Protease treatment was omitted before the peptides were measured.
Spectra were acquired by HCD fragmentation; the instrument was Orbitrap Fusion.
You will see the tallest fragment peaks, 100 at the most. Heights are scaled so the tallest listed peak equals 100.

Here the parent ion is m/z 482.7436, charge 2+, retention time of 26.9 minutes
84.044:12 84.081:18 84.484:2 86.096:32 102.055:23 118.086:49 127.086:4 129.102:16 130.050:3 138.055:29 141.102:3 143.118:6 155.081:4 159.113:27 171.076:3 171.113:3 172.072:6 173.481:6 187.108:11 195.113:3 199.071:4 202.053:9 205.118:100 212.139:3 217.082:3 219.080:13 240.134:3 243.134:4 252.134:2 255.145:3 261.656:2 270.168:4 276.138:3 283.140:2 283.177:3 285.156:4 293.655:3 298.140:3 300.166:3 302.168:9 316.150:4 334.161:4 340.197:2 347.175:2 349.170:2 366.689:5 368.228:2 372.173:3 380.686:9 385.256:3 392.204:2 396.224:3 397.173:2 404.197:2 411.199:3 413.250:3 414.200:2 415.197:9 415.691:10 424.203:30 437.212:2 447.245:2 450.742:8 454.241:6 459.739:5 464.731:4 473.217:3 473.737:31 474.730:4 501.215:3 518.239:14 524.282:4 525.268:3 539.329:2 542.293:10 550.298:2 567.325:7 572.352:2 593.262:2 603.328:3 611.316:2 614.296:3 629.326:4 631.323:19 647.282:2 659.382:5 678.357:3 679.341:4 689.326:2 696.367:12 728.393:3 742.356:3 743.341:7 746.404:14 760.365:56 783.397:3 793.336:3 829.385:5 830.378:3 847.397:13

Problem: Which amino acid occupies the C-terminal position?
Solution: Residue: valine (V).

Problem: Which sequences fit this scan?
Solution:
1. AM[Oxidation]KGNLESV	0.99

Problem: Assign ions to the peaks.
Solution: imm. E-H2O = 84.044; imm. K-NH3 = 84.081; imm. L/I = 86.096; imm. E = 102.055; y1 = 118.086; b2-CH4SO = 155.081; GN internal = 172.072; y2-H2O = 187.108; ES-H2O internal = 199.071; y2 = 205.118; ES internal = 217.082; b2 = 219.080; LE internal = 243.134; M[Oxidation]K internal = 276.138; b3-CH4SO = 283.177; GNL internal = 285.156; KGN internal = 300.166; y3-H2O = 316.150; y3 = 334.161; b4-CH4SO = 340.197; b3 = 347.175; b7-NH3²⁺ = 372.173; b7²⁺ = 380.686; b4 = 404.197; KGNL internal = 413.250; GNLE internal = 414.200; b8-H2O²⁺ = 415.197; b8-NH3²⁺ = 415.691; b8²⁺ = 424.203; y4 = 447.245; precursor-CH4SO²⁺ = 450.742; b5-CH4SO = 454.241; precursor-H2O²⁺ = 473.737; b5-NH3 = 501.215; b5 = 518.239; b6-CH4SO = 567.325; a6 = 603.328; b6-NH3 = 614.296; b6 = 631.323; b7-CH4SO = 696.367; y7-H2O = 728.393; b7-H2O = 742.356; b7-NH3 = 743.341; y7 = 746.404; b7 = 760.365; b8-CH4SO = 783.397; b8-H2O = 829.385; b8-NH3 = 830.378; b8 = 847.397

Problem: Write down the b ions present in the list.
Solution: b2, b3, b4, b5, b6, b7 and b8.